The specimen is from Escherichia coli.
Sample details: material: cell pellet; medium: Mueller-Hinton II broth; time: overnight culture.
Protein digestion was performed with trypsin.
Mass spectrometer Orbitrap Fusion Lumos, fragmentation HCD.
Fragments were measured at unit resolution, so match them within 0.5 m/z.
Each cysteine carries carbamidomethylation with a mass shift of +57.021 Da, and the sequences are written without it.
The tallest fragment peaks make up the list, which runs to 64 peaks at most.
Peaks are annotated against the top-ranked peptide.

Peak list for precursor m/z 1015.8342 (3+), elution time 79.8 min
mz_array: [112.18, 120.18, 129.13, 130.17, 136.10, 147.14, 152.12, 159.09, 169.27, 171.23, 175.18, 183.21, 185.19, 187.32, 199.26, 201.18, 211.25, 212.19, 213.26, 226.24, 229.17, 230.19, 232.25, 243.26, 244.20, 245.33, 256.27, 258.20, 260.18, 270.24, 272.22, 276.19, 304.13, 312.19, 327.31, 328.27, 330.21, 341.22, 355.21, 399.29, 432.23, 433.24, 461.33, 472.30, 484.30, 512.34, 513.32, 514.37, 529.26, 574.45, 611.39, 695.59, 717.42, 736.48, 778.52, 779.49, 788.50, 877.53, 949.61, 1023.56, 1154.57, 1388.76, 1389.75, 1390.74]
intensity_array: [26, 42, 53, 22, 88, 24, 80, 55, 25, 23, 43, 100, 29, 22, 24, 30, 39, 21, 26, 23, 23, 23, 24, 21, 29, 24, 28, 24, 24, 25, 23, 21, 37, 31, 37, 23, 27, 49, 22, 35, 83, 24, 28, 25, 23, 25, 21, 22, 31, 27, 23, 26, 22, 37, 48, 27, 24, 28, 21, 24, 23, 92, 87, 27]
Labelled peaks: 175.18 is y1 | 276.19 is y2 | 736.48 is y7 | 1023.56 is y10 | 512.34 is y10 2+ | 1154.57 is y11 | 877.53 is y17 2+ | 244.20 is b2 | 484.30 is b9 2+ | 258.20 is y2-H2O | 574.45 is y5-H2O | 226.24 is b2-H2O | 949.61 is b9-H2O | 136.10 is immonium Y
First choice: DKGYLMSGDLVIVTQGDVMSTVGSTNTTR
Confidence: probable, 90%
Monoisotopic mass: 3044.4795 Da
Intensity explained: 20%
Bonds covered: 8 of 28
Protein match: Pyruvate kinase II (pykA, P21599)
Location: 447-475
Taxon: Escherichia coli
Neutral mass: 3044.481 Da
Order not shown by the fragments: D1-K2, G3-D9, L10-I12, V13-V18, S20-V22, G23-T27